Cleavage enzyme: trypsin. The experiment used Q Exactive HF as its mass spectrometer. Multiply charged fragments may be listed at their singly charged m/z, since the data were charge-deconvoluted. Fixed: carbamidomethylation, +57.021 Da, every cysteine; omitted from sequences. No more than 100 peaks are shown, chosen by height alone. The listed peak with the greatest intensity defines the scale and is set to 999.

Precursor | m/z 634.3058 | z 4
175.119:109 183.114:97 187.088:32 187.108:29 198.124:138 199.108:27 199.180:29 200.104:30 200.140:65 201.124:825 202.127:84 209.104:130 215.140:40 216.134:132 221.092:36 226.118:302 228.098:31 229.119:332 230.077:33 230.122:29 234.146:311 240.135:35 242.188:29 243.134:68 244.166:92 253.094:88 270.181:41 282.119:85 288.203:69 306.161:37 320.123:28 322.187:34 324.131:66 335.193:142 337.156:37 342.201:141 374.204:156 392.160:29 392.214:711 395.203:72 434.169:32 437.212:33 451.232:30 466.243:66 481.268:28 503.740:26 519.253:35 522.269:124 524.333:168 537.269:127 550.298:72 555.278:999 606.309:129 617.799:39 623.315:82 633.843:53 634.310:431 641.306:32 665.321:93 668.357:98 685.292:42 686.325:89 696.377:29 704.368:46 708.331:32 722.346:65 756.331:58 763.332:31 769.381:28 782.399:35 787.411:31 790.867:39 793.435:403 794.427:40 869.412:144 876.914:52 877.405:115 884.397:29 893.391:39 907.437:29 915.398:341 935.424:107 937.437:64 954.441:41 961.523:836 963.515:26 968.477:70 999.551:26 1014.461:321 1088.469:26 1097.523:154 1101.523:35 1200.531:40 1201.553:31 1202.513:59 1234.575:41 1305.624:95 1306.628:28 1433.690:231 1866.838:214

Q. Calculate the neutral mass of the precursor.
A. Neutral mass: 2533.194 Da; formula: (m/z − 1.00728) × 4.

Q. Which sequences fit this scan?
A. DLIAHDGFVEHAQFGDNLYGTSK (99%)

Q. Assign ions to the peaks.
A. 200.10 = internal-AQ, 201.12 = a2, 202.13 = a2 13C, 209.10 = internal-AH, 216.13 = y2-H2O, 221.09 = internal-YG, 229.12 = b2, 230.08 = internal-DN, 230.12 = b2 13C, 234.15 = y2, 253.09 = internal-HD, 320.12 = internal-DGF, 322.19 = internal-IAH, 324.13 = internal-AHD, 335.19 = y3, 342.20 = b3, 374.20 = y4-H2O, 392.21 = y4, 434.17 = internal-FGDN, 437.21 = internal-IAHD, 537.27 = y5-H2O, 550.30 = b5, 555.28 = y5, 617.80 = b11 2+, 665.32 = b6, 668.36 = y6, 708.33 = b13-H2O 2+, 722.35 = b7, 769.38 = y21 3+, 782.40 = y7, 790.87 = b14 2+, 869.41 = b8, 876.91 = b16 2+, 935.42 = y17 2+, 937.44 = y9-NH3, 954.44 = y9, 968.48 = b9, 1088.47 = y20-NH3 2+, 1097.52 = b10, 1101.52 = y10, 1201.55 = y22-NH3 2+, 1234.58 = b11, 1305.62 = b12, 1306.63 = b12 13C, 1433.69 = b13, 1866.84 = b17

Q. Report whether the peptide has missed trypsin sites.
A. Missed sites: 0.

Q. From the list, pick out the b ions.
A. b2, b3, b5, b6, b7, b8, b9, b10, b11, b12, b13, b14, b16 and b17.

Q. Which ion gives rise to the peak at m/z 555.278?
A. Peak at m/z 555.278, assigned y5: the last 5 residues (YGTSK), charge 1+.